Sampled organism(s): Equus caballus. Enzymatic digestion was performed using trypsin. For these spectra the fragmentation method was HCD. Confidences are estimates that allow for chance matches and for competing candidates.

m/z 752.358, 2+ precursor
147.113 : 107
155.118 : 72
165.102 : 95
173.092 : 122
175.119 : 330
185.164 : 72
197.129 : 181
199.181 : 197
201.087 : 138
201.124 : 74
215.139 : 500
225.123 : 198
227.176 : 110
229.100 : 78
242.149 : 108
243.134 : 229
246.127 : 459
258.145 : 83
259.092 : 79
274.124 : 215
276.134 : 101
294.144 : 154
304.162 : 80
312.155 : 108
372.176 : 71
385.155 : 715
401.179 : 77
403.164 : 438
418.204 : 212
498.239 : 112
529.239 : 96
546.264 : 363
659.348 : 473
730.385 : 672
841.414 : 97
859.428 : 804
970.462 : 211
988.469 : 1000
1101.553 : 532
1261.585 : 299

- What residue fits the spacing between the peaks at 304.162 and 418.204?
  The peaks are 114.042 apart, matching asparagine (N) with residue mass 114.043.

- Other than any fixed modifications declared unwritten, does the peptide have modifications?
  Yes, the peptide is modified: carbamidomethylation on C3.

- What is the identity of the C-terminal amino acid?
  The residue is arginine (R).

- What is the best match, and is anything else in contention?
  1. ELC(cam)LEEALQNER 99%

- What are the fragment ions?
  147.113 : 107 [?]
155.118 : 72 [?]
165.102 : 95 [?]
173.092 : 122 [int. EA-CO]
175.119 : 330 [y1]
185.164 : 72 [?]
197.129 : 181 [?]
199.181 : 197 [?]
201.087 : 138 [int. EA]
201.124 : 74 [?]
215.139 : 500 [a2]
225.123 : 198 [b2-H2O]
227.176 : 110 [?]
229.100 : 78 [?]
242.149 : 108 [int. LQ]
243.134 : 229 [b2]
246.127 : 459 [int. LC(cam)-CO]
258.145 : 83 [?]
259.092 : 79 [int. EE]
274.124 : 215 [int. LC(cam)]
276.134 : 101 [?]
294.144 : 154 [?]
304.162 : 80 [y2]
312.155 : 108 [?]
372.176 : 71 [int. LEE]
385.155 : 715 [b3-H2O]
401.179 : 77 [y3-NH3]
403.164 : 438 [b3]
418.204 : 212 [y3]
498.239 : 112 [b4-H2O]
529.239 : 96 [y4-NH3]
546.264 : 363 [y4]
659.348 : 473 [y5]
730.385 : 672 [y6]
841.414 : 97 [y7-H2O]
859.428 : 804 [y7]
970.462 : 211 [y8-H2O]
988.469 : 1000 [y8]
1101.553 : 532 [y9]
1261.585 : 299 [y10]

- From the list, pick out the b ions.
  b2 and b3.